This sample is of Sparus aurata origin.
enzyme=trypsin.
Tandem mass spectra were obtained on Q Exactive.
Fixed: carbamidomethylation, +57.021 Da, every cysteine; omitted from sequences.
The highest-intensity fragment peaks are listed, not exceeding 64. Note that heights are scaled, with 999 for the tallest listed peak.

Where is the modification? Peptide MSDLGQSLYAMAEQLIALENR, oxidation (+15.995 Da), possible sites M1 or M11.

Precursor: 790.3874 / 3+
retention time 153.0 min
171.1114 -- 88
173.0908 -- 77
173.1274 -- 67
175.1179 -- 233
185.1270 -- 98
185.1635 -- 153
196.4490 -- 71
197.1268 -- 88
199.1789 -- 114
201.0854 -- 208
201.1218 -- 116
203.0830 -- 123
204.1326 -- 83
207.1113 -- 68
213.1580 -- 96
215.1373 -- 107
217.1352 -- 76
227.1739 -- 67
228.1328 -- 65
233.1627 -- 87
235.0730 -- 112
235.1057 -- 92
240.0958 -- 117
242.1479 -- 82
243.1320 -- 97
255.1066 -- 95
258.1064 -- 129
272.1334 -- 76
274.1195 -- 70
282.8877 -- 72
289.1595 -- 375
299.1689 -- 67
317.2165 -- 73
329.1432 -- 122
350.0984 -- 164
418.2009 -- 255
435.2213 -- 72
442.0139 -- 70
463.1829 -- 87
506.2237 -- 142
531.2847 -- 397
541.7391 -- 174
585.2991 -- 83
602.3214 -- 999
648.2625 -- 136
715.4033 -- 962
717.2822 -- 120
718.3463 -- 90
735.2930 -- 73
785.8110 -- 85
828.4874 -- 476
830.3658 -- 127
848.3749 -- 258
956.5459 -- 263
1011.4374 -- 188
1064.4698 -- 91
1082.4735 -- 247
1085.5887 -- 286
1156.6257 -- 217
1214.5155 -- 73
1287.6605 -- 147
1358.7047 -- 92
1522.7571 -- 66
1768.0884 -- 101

The site of modification is M1; the peptide is M(+15.99)SDLGQSLYAMAEQLIALENR. b8 at 848.3749, b9 at 1011.4374 and b10 at 1082.4735 can be explained by M1 but not by M11.

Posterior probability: 99%
Matched peaks:
  602.3214 y5
  715.4033 y6
  828.4874 y7
  531.2847 y4
  289.1595 y2
  1085.5887 y9
  956.5459 y8
  848.3749 b8
  418.2009 y3
  1082.4735 b10
  175.1179 y1
  1156.6257 y10
  201.0854 AE internal
  1011.4374 b9
  350.0984 b3
  1287.6605 y11
  648.2625 b6
  258.1064 EQ internal
  830.3658 b8-H2O
  203.0830 AM internal
  329.1432 AEQ internal
  717.2822 b7-H2O
  240.0958 EQ-H2O internal
  201.1218 SL internal
  199.1789 LI-CO internal
  235.0730 b2
  215.1373 LE-CO internal
  185.1270 IA internal
  243.1320 LE internal
  1358.7047 y12
  235.1057 YA internal
  1064.4698 b10-H2O
  171.1114 LG internal
  463.1829 b4
  585.2991 y5-NH3
  242.1479 QL internal
  173.0908 AE-CO internal
  272.1334 y2-NH3
  735.2930 b7
  435.2213 SLYA internal
  274.1195 AMA internal
  207.1113 YA-CO internal
  299.1689 LGQ internal
  173.1274 SL-CO internal
  227.1739 LI internal